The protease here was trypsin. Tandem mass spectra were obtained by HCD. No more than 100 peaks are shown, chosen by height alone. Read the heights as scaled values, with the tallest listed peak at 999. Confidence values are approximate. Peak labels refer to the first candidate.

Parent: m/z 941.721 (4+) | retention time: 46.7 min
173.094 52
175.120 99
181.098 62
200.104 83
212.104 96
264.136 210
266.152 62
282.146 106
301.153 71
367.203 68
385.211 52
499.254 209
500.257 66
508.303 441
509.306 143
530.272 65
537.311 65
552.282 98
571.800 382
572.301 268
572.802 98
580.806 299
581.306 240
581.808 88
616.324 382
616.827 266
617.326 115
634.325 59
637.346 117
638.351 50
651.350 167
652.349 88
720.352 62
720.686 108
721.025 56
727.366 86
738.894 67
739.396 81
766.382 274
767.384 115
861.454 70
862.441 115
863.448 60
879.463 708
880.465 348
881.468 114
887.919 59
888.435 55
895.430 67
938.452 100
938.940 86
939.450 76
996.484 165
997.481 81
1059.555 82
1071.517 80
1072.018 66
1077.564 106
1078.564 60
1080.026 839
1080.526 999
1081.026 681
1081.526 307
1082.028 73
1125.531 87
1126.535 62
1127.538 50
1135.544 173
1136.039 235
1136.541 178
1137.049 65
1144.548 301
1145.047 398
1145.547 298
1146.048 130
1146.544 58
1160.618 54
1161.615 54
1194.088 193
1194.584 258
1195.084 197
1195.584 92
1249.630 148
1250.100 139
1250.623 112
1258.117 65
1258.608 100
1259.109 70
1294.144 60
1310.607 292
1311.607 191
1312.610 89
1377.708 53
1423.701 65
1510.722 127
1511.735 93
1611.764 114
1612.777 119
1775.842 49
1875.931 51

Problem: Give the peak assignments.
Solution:
1080.526 → y19++ M+1
1080.026 → y19++
879.463 → b9
1081.026 → y19++ M+2
508.303 → y4
1145.047 → y20++ M+1
880.465 → b9 M+1
1081.526 → y19++ M+3
1144.548 → y20++
1145.547 → y20++ M+2
1310.607 → y11
766.382 → b8
1194.584 → y21++ M+1
1136.039 → y20-H2O++ M+1
499.254 → internal PTTAQ
1195.084 → y21++ M+2
1194.088 → y21++
1311.607 → y11 M+1
1136.541 → y20-H2O++ M+2
1135.544 → y20-H2O++
651.350 → b7
996.484 → y8
509.306 → y4 M+1
1146.048 → y20++ M+3
1510.722 → y13
1612.777 → y14 M+1
637.346 → y5
862.441 → b9-NH3
767.384 → b8 M+1
1611.764 → y14
881.468 → b9 M+2
720.686 → y19+++ M+1
1077.564 → b11
938.452 → y16++
1258.608 → y22++ M+1
175.120 → y1
552.282 → b6
212.104 → b2
1511.735 → y13 M+1
1195.584 → y21++ M+3
1312.610 → y11 M+2
652.349 → b7 M+1
1125.531 → y9
200.104 → internal AQ
1059.555 → b11-H2O
997.481 → y8 M+1
1071.517 → y29+++
301.153 → internal TAQ
861.454 → b9-H2O
1259.109 → y22++ M+2
895.430 → y7
500.257 → internal PTTAQ M+1
1137.049 → y20-H2O++ M+3
537.311 → internal PSGPVV
1258.117 → y22++
1423.701 → y12
720.352 → y19+++
1126.535 → y9 M+1
1078.564 → b11 M+1
863.448 → b9-NH3 M+1
634.325 → b7-NH3
887.919 → y15++
721.025 → y19+++ M+2
1161.615 → b12-H2O M+1
1160.618 → b12-H2O
1377.708 → b14
173.094 → internal TA
385.211 → internal PSVT
1127.538 → y9 M+2
638.351 → y5 M+1

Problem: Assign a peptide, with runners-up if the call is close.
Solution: NPSGPVVDLPTTAQVEPSVTYTSLGQETEEEPHVR, probability 99%

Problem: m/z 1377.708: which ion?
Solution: The peak at m/z 1377.708 belongs to b14, i.e. the first 14 residues (NPSGPVVDLPTTAQ), charge 1+.

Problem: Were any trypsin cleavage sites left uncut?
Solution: No missed sites.

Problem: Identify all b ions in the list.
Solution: b2, b6, b7, b8, b9, b11 and b14.

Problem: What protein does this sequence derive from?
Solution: Solute carrier family 35 member F1 (SLC35F1, Q5T1Q4), residues 372 to 406.